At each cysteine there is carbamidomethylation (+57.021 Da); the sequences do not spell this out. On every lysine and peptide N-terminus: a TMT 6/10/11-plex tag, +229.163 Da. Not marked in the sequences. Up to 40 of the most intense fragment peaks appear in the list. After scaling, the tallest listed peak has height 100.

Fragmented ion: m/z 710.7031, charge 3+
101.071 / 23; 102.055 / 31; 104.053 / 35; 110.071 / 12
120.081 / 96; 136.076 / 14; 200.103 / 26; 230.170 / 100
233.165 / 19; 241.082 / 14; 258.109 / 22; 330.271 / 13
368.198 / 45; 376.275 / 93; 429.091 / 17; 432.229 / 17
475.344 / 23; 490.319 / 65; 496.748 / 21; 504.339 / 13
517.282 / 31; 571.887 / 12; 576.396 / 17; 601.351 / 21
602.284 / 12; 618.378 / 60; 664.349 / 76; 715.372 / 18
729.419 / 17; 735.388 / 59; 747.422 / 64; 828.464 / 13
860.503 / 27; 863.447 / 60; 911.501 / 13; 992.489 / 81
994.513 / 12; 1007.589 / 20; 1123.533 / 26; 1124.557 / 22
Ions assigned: y1 +K at 376.275; y2 +N at 490.319; y3 +Q at 618.378; y4 +E at 747.422; y5 +I at 860.503; b3 +AES at 517.282; b4 +F at 664.349; b5 +A at 735.388; b6 +Q at 863.447; b7 +E at 992.489; b8 +M at 1123.533; y3-NH3 at 601.351; AQ internal at 200.103; QE internal at 258.109; immonium Q at 101.071; immonium E at 102.055; immonium M at 104.053; immonium F at 120.081; intact tag at 230.170
Possible sequences:
* AESFAQEMFIEQNK [99%]
Monoisotopic mass: 2129.0869 Da; Error: +0.3 ppm; Intensity explained: 73%; Species: Rattus norvegicus; Measured neutral mass: 2129.087 Da; Order not fixed by the main ion series: A1-S3

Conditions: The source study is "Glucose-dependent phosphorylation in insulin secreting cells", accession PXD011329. The sample under study is from Rattus norvegicus. Experimental condition: strain: INS-1E; material: cell lysate; medium: Krebs-Ringer bicarbonate HEPES buffer; multiplexed conditions: high glucose 16.7 mM and low glucose 2.5 mM at 5, 30 and 60 min. The protein sample was treated with trypsin for digestion. Acquired on LTQ Orbitrap Elite.